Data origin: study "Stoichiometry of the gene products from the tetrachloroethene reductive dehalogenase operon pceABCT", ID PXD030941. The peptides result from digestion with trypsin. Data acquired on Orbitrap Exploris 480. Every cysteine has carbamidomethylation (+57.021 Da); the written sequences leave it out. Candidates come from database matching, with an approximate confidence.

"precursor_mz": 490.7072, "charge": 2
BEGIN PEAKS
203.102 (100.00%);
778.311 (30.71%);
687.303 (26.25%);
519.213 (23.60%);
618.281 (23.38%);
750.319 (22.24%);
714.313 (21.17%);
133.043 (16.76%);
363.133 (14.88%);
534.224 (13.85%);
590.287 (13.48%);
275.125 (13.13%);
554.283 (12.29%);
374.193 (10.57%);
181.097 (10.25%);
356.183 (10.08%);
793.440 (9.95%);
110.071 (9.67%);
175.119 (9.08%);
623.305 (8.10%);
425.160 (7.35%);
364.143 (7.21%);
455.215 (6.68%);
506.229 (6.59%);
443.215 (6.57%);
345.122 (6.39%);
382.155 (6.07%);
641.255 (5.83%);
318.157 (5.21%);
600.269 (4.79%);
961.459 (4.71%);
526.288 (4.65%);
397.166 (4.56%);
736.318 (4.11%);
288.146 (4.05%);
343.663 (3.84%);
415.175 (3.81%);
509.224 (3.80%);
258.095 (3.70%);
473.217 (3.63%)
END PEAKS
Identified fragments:
| m/z | ion |
|---|---|
| 110.07 | immonium H |
| 133.04 | immonium C(cam) |
| 181.10 | b(2)-CH4SO |
| 203.10 | y(2) |
| 275.13 | int. HH |
| 318.16 | b(3)-CH4SO |
| 345.12 | y(3)-H2O |
| 363.13 | y(3) |
| 364.14 | b(3)-H2O |
| 374.19 | int. HHV |
| 382.16 | b(3) |
| 397.17 | int. HVC |
| 455.22 | b(4)-CH4SO |
| 519.21 | b(4) |
| 534.22 | int. HHVC |
| 554.28 | b(5)-CH4SO |
| 590.29 | a(5) |
| 600.27 | b(5)-H2O |
| 618.28 | b(5) |
| 714.31 | b(6)-CH4SO |
| 736.32 | y(6) |
| 750.32 | a(6) |
| 778.31 | b(6) |
Likeliest peptide: M[Oxidation]PHHVCPS (prob. 0.99)
Calculated mass: 979.4004 Da | Explained intensity: 76% | Order not fixed by the main ion series: M1-P2, P7-S8